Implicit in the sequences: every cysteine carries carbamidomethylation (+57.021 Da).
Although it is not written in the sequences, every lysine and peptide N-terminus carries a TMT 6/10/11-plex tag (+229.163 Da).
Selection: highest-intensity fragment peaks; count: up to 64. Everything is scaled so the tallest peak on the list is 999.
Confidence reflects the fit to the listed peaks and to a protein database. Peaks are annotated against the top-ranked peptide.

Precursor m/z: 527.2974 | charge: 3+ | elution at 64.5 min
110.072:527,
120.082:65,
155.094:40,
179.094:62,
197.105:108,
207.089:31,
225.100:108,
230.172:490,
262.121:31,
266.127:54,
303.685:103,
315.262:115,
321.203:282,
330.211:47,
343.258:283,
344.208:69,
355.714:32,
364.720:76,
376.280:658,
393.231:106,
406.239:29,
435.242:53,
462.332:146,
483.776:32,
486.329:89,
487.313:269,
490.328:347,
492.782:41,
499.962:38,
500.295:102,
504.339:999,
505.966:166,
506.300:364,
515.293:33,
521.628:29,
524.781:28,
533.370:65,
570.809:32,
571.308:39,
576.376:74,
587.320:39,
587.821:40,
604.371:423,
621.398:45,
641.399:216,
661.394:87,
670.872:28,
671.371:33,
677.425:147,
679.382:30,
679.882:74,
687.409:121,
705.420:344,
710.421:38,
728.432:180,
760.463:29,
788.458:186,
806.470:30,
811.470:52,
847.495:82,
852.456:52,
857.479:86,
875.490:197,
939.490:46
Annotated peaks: y1 = 376.280, y2 = 504.339, y3 = 641.399, y3++ = 321.203, y4 = 728.432, y4++ = 364.720, b1 = 343.258, b2 = 490.328, b3 = 604.371, b4 = 705.420, b5 = 852.456, b6 = 939.490, y2-H2O = 486.329, y2-NH3 = 487.313, y4-H2O = 710.421, y4-H2O++ = 355.714, y5-CH4SO = 811.470, b4-H2O = 687.409, b5-CH4SO = 788.458, b6-CH4SO = 875.490, a1 = 315.262, a2 = 462.332, a3 = 576.376, a4 = 677.425, prec-CH4SO+++ = 505.966, prec-NH3+++ = 521.628, internal SH-CO = 197.105, internal SH-H2O = 207.089, internal SH = 225.100, internal FN = 262.121, internal HQ = 266.127, imm(H) = 110.072, imm(F) = 120.082, intact tag = 230.172
Putative peptide: LFNTM[+15.9949]SHQK (99%)
Molecular formula: C64[13C]8H116N16[15N]2O19S; Calculated mass: 1578.8594 Da; Mass error: +6.9 ppm; Share of listed intensity explained: 79%; Bonds covered: 8 of 8; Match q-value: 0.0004; Source protein: Cysteine--tRNA ligase (cysS, B8G1U2); Protein positions: 5-13; Taxon: Desulfitobacterium hafniense; Observed mass: 1578.870 Da

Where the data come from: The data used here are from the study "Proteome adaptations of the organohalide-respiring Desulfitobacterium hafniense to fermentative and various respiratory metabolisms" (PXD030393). The sample originates from Desulfitobacterium hafniense DCB-2. Conditions of this sample: strain: DCB-2; material: cells; extract: OFF-Gel peptide fraction; fraction: 12. Enzyme: trypsin. Fragment spectra were generated by HCD and measured on Orbitrap Fusion Lumos.